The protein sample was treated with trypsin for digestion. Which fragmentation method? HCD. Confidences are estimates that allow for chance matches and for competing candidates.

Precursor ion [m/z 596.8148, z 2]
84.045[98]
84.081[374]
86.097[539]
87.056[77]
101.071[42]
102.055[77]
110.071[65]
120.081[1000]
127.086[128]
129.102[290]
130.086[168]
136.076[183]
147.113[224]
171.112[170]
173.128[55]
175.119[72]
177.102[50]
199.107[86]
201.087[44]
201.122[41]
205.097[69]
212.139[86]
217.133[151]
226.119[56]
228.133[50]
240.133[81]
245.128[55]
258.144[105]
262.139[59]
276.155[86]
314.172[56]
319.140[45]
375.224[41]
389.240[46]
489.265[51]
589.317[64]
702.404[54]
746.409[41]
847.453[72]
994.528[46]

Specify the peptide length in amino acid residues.
Its length is 11 residues.

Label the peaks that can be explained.
120.081 (imm. F), 86.097 (imm. L/I), 84.081 (imm. K-NH3), 129.102 (y1-H2O), 147.113 (y1), 171.112 (a2), 130.086 (y1-NH3), 217.133 (int(PF-CO)), 258.144 (int(SGL)), 199.107 (b2), 240.133 (int(SGL-H2O)), 87.056 (imm. N), 847.453 (y8), 262.139 (y2), 245.128 (int(PF)), 489.265 (y4), 228.133 (int(LN)), 994.528 (y9), 746.409 (y7), 375.224 (y3)

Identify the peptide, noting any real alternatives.
TPFTSGLNLDK [firm, 99%]

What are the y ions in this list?
y1, y2, y3, y4, y7, y8 and y9.